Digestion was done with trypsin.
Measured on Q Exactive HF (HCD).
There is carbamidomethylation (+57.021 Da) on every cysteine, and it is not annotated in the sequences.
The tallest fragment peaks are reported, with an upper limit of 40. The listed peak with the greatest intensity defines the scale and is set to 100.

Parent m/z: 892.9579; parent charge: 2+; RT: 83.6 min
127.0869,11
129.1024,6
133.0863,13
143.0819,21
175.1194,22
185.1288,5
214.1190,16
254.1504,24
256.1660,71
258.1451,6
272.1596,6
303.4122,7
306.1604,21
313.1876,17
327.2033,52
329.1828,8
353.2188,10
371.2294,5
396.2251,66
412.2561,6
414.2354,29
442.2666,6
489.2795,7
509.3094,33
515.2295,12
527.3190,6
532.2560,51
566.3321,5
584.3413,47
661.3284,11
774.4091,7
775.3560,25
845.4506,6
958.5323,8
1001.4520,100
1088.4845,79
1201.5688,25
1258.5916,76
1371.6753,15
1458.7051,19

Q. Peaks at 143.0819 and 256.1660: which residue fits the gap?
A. The separation is 113.0841, consistent with leucine or isoleucine (L/I) at residue mass 113.0841.

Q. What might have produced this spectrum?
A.
* (carb)-VLASLGLSPEGWPEMR - 90%

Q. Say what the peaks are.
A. [(1001.45, "y8"), (1088.48, "y9"), (1258.59, "y11"), (256.17, "b2"), (396.23, "b4-H2O"), (327.20, "b3"), (532.26, "y4"), (584.34, "b6"), (509.31, "b5-H2O"), (414.24, "b4"), (775.36, "y6"), (1201.57, "y10"), (254.15, "int. LAS-H2O"), (175.12, "y1"), (306.16, "y2"), (143.08, "b1"), (1458.71, "y13"), (1371.68, "y12"), (515.23, "y4-NH3"), (329.18, "int. ASLG"), (527.32, "b5"), (272.16, "int. LAS"), (258.15, "int. SLG"), (185.13, "int. LA"), (371.23, "int. SLGL"), (566.33, "b6-H2O")]

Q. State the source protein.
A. Uncharacterized protein (NITINOP_0677, A0A0S4KTF0), residues 129 to 144.

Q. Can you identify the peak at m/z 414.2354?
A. At m/z 414.2354 the ion is b4, which denotes the first 4 residues (VLAS), charge 1+.

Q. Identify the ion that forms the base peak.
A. m/z 1001.4520 is y8: the last 8 residues (PEGWPEMR), charge 1+.